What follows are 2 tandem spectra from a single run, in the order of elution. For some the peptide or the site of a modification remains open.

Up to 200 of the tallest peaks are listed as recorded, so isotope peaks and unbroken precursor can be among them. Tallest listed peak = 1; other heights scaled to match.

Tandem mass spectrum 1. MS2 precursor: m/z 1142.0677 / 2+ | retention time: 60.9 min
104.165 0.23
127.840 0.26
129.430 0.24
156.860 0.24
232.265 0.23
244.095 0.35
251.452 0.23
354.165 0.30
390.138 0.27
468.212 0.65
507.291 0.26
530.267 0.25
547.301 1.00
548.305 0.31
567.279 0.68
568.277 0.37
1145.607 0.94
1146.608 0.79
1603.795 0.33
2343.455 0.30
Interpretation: Q[-17.0265]LENVLDDLDPESATLPAGFR [30%] / anything else [70%]
Ions assigned:
244.095 internal-EN
354.165 b3
468.212 b4
530.267 y5-NH3
547.301 y5
548.305 y5 iso1
567.279 b5
1145.607 y11
1146.608 y11 iso1

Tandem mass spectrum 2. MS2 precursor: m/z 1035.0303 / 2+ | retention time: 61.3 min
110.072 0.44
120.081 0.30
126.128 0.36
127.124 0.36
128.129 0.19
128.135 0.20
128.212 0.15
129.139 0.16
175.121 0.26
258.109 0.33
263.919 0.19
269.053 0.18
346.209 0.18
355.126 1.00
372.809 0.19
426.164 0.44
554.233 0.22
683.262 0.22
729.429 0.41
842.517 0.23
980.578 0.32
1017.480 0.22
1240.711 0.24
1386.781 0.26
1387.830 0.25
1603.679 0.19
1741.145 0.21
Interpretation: Q[-17.0265]QDAQEFFLHLVNLVER [15%] / QQ[-17.0265]DAQEFFLHLVNLVER [15%] / anything else [70%]
Ions assigned (best match):
110.072 imm. H
120.081 imm. F
175.121 y1
258.109 internal-QE
355.126 b3
426.164 b4
554.233 b5
683.262 b6
729.429 y6
842.517 y7
1386.781 y11

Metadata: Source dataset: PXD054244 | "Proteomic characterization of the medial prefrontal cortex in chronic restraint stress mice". The sample analysed here came from Mus musculus. Medial prefrontal cortex lysed in SDS buffer with protease inhibitors, reduced with DTT, alkylated with iodoacetamide, acetone precipitated, digested, TMT labelled; LC-MS/MS on Orbitrap Fusion Lumos. Sample conditions: material: medial prefrontal cortex. enzyme=trypsin. Spectrometer: Orbitrap Fusion Lumos.